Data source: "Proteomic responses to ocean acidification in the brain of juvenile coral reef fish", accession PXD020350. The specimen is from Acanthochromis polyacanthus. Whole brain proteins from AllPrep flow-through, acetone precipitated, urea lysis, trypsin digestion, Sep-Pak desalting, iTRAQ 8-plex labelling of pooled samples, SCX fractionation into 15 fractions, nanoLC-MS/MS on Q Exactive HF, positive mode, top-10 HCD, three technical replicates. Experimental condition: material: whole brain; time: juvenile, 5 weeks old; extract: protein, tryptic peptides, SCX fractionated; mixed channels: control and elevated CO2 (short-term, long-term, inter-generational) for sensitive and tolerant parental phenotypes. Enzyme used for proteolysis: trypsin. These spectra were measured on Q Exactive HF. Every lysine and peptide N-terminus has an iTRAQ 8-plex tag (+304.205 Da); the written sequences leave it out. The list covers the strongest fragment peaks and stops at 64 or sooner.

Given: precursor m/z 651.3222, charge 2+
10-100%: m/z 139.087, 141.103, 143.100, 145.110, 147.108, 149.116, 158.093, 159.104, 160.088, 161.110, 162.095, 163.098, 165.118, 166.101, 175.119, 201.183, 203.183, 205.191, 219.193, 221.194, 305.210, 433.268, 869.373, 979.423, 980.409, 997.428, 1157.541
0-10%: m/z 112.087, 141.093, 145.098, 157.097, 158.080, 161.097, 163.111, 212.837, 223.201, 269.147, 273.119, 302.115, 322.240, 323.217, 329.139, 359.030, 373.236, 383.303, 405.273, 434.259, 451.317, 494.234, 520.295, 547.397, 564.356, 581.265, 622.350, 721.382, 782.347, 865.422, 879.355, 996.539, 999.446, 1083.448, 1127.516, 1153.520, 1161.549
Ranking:
- QSSNSGFDR, probability 99%
Modifications: only the fixed ones | Elemental formula: C46[13C]7H84N17[15N]O20 | Calculated mass: 1300.6314 Da | Precursor mass error: -1.2 ppm | Bond coverage: 6 of 8 | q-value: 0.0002 | Protein's organism: Acanthochromis polyacanthus | Order not shown by the fragments: S3-N4, F7-D8
Annotated peaks:
112.087: imm(R-NH3)
158.093: y1-NH3
175.119: y1
273.119: y2-NH3
305.210: intact tag
405.273: a1
433.268: b1
494.234: y4
520.295: b2
581.265: y5
721.382: b4
782.347: y7
865.422: b6
869.373: y8
1127.516: b8